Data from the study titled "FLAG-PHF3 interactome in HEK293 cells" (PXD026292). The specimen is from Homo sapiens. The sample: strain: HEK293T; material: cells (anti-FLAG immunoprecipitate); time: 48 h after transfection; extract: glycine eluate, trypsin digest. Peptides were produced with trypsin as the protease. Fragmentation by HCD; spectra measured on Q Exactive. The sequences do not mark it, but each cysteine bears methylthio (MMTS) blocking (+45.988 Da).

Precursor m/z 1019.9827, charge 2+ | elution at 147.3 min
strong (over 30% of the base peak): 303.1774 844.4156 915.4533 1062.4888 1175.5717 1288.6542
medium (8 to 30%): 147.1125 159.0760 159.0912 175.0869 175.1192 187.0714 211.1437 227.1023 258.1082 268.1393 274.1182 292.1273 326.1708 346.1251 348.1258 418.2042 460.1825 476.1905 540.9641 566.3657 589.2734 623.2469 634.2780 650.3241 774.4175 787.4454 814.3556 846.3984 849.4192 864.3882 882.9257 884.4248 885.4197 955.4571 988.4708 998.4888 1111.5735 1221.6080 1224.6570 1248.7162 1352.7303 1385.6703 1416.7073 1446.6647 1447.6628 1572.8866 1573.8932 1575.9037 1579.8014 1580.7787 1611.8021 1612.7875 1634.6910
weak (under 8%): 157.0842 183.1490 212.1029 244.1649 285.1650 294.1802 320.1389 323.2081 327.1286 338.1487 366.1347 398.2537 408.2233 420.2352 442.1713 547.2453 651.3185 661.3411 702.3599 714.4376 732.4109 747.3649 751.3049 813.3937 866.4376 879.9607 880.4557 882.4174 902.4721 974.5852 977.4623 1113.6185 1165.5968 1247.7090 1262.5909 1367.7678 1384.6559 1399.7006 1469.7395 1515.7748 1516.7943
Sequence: DAAW[+15.9949]YQLLM[+15.9949]APLSEDQR
Posterior probability: 90%
Not ruled out: none
Elemental formula: C89H135N23O30S
Calculated mass: 2037.9466 Da
Cleavages seen: 15 of 16
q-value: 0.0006
Peak identities: 175.1192 [y1+], 303.1774 [y2+], 418.2042 [y3+], 547.2453 [y4+], 634.2780 [y5+], 747.3649 [y6+], 844.4156 [y7+], 915.4533 [y8+], 1062.4888 [y9+], 1175.5717 [y10+], 1288.6542 [y11+], 1416.7073 [y12+], 187.0714 [b2+], 258.1082 [b3+], 460.1825 [b4+], 623.2469 [b5+], 751.3049 [b6+], 864.3882 [b7+], 285.1650 [y2-H2O+], 998.4888 [y9-CH4SO+], 1111.5735 [y10-CH4SO+], 1224.6570 [y11-CH4SO+], 1399.7006 [y12-NH3+], 1515.7748 [y13-CH4SO+], 882.4174 [y14-H2O++], 442.1713 [b4-H2O+], 159.0760 [a2+], 183.1490 [PL-CO internal], 211.1437 [PL internal], 274.1182 [AW[+15.9949] internal], 292.1273 [YQ internal], 159.0912 [imm(W)], 882.9257 [y14-H2O++ M+1]